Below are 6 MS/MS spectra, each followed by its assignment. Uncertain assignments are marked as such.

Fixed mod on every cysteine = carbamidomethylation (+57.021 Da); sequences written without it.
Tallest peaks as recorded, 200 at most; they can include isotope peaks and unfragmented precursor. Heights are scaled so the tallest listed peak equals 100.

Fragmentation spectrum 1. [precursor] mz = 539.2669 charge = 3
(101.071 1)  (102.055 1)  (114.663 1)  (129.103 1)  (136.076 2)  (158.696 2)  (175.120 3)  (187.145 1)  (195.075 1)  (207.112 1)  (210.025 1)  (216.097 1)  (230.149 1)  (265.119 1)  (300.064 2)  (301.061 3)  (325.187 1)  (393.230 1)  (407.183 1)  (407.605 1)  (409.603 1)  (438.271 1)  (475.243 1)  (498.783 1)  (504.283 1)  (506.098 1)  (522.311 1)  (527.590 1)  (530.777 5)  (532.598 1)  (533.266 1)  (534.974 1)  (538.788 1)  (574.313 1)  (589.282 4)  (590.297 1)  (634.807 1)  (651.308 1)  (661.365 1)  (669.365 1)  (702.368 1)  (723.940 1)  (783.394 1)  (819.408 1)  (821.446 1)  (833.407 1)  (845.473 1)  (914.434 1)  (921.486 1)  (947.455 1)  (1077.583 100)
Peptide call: QRQQQGGMINWNR - highly likely, 90%
Monoisotopic mass: 1614.7797 Da | Share of listed intensity explained: 9%
Labelled peaks: 101.071: a1+, 175.120: y1+, 475.243: y3+, 533.266: precursor-H2O+++, 589.282: y4+, 702.368: y5+, 783.394: b7+, 833.407: y6+, 914.434: b8+, 947.455: y8+

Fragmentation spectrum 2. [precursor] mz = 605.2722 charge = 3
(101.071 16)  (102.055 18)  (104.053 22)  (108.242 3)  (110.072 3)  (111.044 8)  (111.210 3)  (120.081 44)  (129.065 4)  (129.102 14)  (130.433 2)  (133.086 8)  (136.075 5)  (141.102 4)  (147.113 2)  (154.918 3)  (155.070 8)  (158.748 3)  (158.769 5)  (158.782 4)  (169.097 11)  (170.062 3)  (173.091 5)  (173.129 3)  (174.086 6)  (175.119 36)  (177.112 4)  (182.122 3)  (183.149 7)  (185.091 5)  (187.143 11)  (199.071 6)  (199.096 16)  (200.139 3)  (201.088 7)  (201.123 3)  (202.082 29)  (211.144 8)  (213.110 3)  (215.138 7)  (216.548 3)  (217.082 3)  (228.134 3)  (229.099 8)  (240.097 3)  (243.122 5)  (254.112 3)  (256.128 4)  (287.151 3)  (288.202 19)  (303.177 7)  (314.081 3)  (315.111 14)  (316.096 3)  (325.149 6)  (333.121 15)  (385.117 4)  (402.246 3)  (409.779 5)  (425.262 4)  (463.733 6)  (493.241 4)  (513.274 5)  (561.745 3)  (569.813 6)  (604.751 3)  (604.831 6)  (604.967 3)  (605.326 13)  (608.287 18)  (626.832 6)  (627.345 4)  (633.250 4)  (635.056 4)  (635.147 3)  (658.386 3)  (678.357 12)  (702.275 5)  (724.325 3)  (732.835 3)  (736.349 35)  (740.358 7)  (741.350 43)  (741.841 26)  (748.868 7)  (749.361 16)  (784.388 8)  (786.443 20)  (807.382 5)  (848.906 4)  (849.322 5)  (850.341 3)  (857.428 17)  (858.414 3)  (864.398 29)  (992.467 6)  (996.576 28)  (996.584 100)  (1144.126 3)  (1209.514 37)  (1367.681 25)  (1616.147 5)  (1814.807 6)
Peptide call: QM(ox)GYQCFVSFFDLR - more likely than not, 75%
Labelled peaks: 101.071: a1+, 104.053: M immonium, 120.081: F immonium, 136.075: Y immonium, 175.119: y1+, 288.202: y2+, 315.111: b3-H2O+, 316.096: b3-NH3+, 333.121: b3+, 732.835: y11-NH3++, 741.350: y11++, 784.388: y6+

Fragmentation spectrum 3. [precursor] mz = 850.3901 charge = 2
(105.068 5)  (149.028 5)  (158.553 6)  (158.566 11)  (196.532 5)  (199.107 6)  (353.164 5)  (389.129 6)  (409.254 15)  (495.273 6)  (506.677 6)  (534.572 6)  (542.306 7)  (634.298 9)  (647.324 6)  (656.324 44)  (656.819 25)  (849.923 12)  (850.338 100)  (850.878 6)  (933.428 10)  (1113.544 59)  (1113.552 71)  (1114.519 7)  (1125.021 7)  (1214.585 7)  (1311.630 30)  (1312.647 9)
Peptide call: GDSEPTPGCSGLGPGGVR - about even, 60%
Labelled peaks: 199.107: internal PT, 389.129: b4+, 542.306: y6+, 647.324: y14-H2O++, 656.324: y14++, 656.819: y14++ isotope, 1113.544: y12+, 1214.585: y13+, 1311.630: y14+

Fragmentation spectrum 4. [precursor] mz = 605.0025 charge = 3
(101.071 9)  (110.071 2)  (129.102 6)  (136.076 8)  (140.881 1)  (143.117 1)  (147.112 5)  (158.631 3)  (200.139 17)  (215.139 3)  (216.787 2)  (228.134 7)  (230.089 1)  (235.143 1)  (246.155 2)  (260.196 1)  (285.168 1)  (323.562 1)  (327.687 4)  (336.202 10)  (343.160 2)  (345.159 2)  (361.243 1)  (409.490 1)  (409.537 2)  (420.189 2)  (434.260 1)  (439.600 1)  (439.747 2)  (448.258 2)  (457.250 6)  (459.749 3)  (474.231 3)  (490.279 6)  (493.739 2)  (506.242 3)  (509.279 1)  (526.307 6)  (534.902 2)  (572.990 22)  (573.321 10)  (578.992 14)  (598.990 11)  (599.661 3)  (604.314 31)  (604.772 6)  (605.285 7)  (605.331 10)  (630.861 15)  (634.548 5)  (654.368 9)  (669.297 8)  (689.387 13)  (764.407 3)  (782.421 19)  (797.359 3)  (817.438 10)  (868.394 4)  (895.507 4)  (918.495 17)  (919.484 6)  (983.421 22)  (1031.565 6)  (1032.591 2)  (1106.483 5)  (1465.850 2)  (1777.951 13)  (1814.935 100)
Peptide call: QRLQQQLTQAQETLK - almost certain, 99%
Monoisotopic mass: 1811.9854 Da | Share of listed intensity explained: 27%
Labelled peaks: 101.071: a1+, 129.102: y1-H2O+, 147.112: y1+, 260.196: y2+, 285.168: b2+, 327.687: b5++, 361.243: y3+, 439.747: b7-NH3++, 448.258: b7++, 459.749: y8++, 490.279: y4+, 509.279: b4-NH3+, 526.307: b4+, 598.990: precursor-H2O+++, 654.368: b5+, 689.387: y6+, 764.407: b6-H2O+, 782.421: b6+, 817.438: y7+, 895.507: b7+, 918.495: y8+, 1031.565: y9+

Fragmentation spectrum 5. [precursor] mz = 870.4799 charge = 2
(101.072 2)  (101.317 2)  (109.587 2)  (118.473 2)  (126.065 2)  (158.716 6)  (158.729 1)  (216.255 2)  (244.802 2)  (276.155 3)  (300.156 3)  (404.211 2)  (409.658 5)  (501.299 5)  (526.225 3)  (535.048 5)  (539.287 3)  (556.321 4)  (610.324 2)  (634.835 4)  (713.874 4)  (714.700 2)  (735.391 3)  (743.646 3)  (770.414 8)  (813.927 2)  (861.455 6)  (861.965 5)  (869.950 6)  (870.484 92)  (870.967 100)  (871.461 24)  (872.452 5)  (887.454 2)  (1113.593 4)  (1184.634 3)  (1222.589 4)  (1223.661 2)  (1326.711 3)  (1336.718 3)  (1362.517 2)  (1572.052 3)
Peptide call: ISINQALQHAFIQEK - highly likely, 90%
Monoisotopic mass: 1738.9366 Da | Share of listed intensity explained: 14%
Labelled peaks: 276.155: y2+, 404.211: y3+, 539.287: b5-NH3+, 610.324: b6-NH3+, 713.874: y12++, 735.391: y6+, 770.414: y13++, 813.927: y14++, 861.455: precursor-H2O++, 872.452: y7+, 1113.593: y9+, 1184.634: y10+, 1223.661: b11+, 1336.718: b12+

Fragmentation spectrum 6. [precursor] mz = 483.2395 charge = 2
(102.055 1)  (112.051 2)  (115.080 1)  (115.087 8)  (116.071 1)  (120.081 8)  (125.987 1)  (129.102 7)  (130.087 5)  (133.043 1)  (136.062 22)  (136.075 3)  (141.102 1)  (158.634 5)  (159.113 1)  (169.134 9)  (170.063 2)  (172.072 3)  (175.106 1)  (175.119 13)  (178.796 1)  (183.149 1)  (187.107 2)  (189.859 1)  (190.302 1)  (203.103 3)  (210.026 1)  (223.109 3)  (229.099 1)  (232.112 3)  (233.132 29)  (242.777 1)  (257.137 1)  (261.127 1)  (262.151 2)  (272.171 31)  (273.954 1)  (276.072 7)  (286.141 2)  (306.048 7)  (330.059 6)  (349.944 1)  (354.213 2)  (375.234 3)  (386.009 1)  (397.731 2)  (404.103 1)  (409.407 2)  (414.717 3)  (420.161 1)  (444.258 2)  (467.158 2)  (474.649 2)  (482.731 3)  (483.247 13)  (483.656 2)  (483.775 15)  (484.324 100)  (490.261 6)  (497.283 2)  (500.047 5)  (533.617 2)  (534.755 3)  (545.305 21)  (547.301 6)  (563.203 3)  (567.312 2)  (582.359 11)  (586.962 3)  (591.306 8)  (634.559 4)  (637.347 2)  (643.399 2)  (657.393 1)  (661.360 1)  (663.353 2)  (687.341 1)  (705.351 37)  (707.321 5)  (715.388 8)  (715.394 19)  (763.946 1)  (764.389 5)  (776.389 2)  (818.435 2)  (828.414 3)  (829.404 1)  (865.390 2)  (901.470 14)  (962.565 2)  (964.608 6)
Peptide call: M(ox)INTDLSR - almost certain, 99%
Monoisotopic mass: 964.4648 Da | Share of listed intensity explained: 19%
Labelled peaks: 175.119: y1+, 233.132: a2+, 261.127: b2+, 262.151: y2+, 375.234: y3+, 490.261: y4+, 591.306: y5+, 687.341: y6-H2O+, 705.351: y6+, 818.435: y7+

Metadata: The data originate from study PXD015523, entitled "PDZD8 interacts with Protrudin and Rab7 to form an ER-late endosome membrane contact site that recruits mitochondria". The origin of the sample is Homo sapiens. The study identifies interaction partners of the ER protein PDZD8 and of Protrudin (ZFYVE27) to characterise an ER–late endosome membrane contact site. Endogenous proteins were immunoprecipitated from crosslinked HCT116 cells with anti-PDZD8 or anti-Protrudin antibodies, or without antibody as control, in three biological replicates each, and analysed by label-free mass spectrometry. Proteins were digested with trypsin. Instrument of acquisition: Q Exactive Plus. Fragments with a clear isotope pattern were recalculated as singly charged ions.